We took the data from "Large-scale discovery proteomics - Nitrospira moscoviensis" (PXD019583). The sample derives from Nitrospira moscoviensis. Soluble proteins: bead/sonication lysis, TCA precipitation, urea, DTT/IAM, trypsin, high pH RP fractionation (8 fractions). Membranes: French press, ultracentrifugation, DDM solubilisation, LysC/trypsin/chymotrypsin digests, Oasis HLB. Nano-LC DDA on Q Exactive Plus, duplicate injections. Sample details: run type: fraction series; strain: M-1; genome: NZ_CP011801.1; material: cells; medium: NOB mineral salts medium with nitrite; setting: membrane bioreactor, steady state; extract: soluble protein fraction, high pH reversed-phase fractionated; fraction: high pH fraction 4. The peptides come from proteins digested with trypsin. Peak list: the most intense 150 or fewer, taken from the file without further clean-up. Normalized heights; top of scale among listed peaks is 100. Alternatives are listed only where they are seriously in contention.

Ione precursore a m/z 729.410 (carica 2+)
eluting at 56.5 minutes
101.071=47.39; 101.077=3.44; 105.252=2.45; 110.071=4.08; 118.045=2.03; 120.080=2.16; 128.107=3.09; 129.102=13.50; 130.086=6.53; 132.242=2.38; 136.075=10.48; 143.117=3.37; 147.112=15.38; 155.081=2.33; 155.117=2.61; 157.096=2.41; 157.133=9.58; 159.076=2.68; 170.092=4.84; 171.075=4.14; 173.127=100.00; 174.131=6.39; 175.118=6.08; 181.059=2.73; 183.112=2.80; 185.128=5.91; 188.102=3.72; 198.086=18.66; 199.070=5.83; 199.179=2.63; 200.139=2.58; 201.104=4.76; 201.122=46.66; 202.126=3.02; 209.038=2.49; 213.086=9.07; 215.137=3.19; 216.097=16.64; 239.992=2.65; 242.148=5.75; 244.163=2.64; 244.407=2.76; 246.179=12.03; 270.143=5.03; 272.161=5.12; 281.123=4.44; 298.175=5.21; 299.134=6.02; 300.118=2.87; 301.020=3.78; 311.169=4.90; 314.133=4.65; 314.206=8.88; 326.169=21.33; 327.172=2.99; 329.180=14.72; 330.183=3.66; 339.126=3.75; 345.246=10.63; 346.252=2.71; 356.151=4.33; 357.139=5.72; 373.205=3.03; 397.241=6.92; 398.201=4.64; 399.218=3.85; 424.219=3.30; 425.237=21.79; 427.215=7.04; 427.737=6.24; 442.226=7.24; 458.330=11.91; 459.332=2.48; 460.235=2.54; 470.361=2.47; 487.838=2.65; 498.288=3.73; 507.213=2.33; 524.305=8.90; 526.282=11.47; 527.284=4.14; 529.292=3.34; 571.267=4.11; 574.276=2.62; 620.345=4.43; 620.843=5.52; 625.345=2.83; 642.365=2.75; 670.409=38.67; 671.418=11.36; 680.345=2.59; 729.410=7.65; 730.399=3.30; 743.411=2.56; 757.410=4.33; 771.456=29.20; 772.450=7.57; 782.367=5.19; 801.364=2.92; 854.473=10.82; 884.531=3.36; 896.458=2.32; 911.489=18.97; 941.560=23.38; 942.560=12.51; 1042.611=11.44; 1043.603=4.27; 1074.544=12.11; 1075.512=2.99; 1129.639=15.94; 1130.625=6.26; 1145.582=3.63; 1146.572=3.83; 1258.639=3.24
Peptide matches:
1) SIQSTGITPDIVVK | almost certain
Theoretical neutral mass: 1456.8137 Da
Intensity explained: 66%
Organism: Nitrospira moscoviensis
Neutral mass: 1456.805 Da
Order taken from the database: S1-I2, P9-D10
Interpreted peaks: Q immonium 101.071, y1-H2O+ 129.102, y1-NH3+ 130.086, y1+ 147.112, int(TG) 159.076, a2+ 173.127, a2+ iso1 174.131, b2-H2O+ 183.112, int(QS-CO) 188.102, int(QS-H2O) 198.086, b2+ 201.122, b2+ iso1 202.126, int(PD) 213.086, int(IT) 215.137, int(QS) 216.097, int(IQ) 242.148, y2+ 246.179, int(TGI) 272.161, b3-H2O+ 311.169, int(TPD) 314.133, int(PDI) 326.169, int(PDI) iso1 327.172, b3+ 329.180, b3+ iso1 330.183, y3+ 345.246, y3+ iso1 346.252, int(TGIT) 373.205, b4-H2O+ 398.201, int(PDIV) 425.237, int(ITPD) 427.215, y4+ 458.330, y4+ iso1 459.332, int(PDIVV) 524.305, b6+ 574.276, y12-H2O++ 620.345, y12-NH3++ 620.843, y6+ 670.409, y6+ iso1 671.418, prec++ 729.410, y7+ 771.456, y8+ 884.531, y9+ 941.560, y9+ iso1 942.560, y10+ 1042.611, y11+ 1129.639
Further peaks fit a co-eluting peptide: TVLAYGPPAETIAR/2 at m/z 729.90, with y1+ 175.118, b3+ 314.206, y7+ 757.410, y8+ 854.473, y9+ 911.489, y10+ 1074.544, y11+ 1145.582